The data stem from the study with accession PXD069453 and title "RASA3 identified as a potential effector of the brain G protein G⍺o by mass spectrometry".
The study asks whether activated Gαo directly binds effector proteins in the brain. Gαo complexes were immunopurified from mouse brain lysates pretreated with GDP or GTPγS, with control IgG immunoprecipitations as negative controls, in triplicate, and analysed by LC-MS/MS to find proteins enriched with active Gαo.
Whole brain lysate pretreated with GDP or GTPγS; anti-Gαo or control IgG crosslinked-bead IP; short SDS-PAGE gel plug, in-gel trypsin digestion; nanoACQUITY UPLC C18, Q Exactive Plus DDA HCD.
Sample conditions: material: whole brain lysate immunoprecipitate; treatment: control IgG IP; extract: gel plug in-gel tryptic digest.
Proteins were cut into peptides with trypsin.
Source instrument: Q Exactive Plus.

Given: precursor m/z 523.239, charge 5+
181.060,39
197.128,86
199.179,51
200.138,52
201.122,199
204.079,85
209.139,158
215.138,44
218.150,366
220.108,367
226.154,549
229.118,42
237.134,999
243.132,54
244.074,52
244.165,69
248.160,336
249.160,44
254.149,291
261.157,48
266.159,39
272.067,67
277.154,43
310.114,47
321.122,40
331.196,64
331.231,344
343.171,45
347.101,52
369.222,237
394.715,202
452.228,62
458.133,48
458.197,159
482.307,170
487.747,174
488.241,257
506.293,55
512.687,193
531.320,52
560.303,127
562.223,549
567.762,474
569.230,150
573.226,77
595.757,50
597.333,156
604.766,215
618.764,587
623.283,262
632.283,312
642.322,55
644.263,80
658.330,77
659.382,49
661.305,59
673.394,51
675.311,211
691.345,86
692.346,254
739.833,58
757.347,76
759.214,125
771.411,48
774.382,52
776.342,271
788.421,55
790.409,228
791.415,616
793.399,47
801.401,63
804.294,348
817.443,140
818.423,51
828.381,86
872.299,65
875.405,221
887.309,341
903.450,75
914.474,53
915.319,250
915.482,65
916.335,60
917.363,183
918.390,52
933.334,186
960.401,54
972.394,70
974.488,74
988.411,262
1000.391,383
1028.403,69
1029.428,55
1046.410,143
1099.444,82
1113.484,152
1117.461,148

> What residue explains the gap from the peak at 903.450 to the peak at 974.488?
That is a gap of 71.038, so it matches alanine (A) (residue mass 71.037).

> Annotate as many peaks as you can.
y2+ +AK (218.15), y3+ +L (331.23), y6+ +RAD (673.39), y7+ +D (788.42), y7++ (394.72), y8+ +D (903.45), y8++ (452.23), y9+ +A (974.49), y9++ (487.75), y10++ +C[+57.0215] (567.76), y11++ +E (632.28), b2+ +VH (237.13), b9++ (562.22), b10++ +L (618.76), b11++ +L (675.31), b12++ +E (739.83), y2-H2O+ (200.14), y2-NH3+ (201.12), y11-H2O++ (623.28), a2+ (209.14), int(HGD) (310.11), int(DRA) (343.17), int(C[+57.0215]AD) (347.10), int(ADDR) (458.20)

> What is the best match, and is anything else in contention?
VHKEC[+57.0215]C[+57.0215]HGDLLEC[+57.0215]ADDRADLAK (very strong, 99%)

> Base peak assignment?
The m/z 237.134 peak is b2+, meaning the first 2 residues (VH), charge 1+.

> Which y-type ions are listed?
y2, y3, y6, y7, y8, y9, y10 and y11.

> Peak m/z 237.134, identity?
That's b2+ at m/z 237.134, in other words the first 2 residues (VH), charge 1+.

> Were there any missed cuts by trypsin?
The peptide has 2, after K3 and R17.